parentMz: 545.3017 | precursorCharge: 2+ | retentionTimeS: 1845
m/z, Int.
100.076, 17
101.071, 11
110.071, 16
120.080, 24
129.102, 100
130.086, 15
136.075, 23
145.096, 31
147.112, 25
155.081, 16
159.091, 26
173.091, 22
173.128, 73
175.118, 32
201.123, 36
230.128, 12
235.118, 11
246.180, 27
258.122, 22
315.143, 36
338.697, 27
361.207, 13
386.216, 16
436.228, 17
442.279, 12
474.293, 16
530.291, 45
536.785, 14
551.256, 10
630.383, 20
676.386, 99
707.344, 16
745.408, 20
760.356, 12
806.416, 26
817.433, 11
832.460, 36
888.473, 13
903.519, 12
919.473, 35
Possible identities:
* WAGVPHAPVR (0.99)
Formula: C51H76N16O11; Error: +0.8 ppm; From protein: Urocanate hydratase (Uroc1, Q8VC12); Organism: Mus musculus; Order not fixed by the main ion series: P5-H6, A7-V9
Peak labels: 110.071 imm H; 159.091 imm W; 175.118 y1; 230.128 a2; 258.122 b2; 315.143 b3; 338.697 y6²⁺; 442.279 y4; 536.785 precursor-NH3²⁺; 676.386 y6; 903.519 y9

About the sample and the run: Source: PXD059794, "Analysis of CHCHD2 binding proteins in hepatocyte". Sample from Mus musculus. Sample details: material: primary hepatocytes; genotype: overexpression of human CHCHD2 (adenovirus); extract: co-immunoprecipitation eluate. Proteins were proteolysed with trypsin. What were the spectra measured on? Q Exactive HF.